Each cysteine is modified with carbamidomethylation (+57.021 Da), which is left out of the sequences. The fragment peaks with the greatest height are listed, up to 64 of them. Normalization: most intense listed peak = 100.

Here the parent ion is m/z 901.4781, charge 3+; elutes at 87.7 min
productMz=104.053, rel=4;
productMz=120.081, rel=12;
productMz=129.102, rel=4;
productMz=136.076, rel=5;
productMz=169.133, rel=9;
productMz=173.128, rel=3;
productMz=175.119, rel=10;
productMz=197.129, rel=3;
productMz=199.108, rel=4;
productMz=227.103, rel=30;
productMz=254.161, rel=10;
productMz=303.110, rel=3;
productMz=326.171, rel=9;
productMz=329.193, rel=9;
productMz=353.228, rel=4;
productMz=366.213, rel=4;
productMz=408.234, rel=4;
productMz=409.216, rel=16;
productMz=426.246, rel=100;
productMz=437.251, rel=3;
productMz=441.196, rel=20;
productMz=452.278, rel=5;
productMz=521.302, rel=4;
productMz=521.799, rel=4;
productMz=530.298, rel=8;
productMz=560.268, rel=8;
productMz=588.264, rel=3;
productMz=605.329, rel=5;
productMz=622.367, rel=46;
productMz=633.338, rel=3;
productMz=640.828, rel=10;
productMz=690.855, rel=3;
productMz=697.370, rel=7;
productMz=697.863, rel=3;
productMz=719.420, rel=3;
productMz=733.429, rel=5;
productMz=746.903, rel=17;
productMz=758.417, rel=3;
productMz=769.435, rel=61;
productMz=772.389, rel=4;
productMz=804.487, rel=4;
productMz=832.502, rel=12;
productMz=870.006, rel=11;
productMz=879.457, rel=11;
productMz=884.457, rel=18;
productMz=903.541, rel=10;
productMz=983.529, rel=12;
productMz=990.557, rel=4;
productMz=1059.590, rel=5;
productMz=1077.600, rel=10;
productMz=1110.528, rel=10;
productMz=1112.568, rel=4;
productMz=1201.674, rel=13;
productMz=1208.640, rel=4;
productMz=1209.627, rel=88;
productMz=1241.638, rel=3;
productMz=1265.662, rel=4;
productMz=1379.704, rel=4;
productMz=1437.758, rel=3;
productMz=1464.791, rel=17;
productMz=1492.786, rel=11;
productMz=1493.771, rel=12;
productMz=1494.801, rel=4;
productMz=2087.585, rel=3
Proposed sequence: VPRPPATLASSMGNLPEVDFPVPPGR picked at isotope +1
Confidence: fairly high, 90%
PTMs: none
Molecular formula: C121H193N33O35S
Matched intensity: 82%
Bond coverage: 19 of 25
Protein's organism: Homo sapiens
Neutral mass: 2701.412 Da (M+1 peak)
Matched peaks: 175.119 y1, 329.193 y3, 426.246 y4, 622.367 y6, 769.435 y7, 884.457 y8, 983.529 y9, 1112.568 y10, 1209.627 y11, 1493.771 y14, 197.129 b2, 353.228 b3, 719.420 b7, 832.502 b8, 903.541 b9, 452.278 b9++, 990.557 b10, 1077.600 b11, 1208.640 b12, 1265.662 b13, 633.338 b13++, 1379.704 b14, 1492.786 b15, 746.903 b15++, 408.234 y4-H2O, 409.216 y4-NH3, 605.329 y6-NH3, 1059.590 b11-H2O, 530.298 b11-H2O++, 169.133 a2, 1464.791 a15, 199.108 internal PE-CO, 227.103 internal PE, 254.161 internal PR, 303.110 internal MGN, 326.171 internal PEV, 441.196 internal PEVD, 588.264 internal PEVDF, 104.053 immonium M, 120.081 immonium F

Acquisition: The sample comes from Homo sapiens. Protease for the digest: trypsin. These are HCD spectra.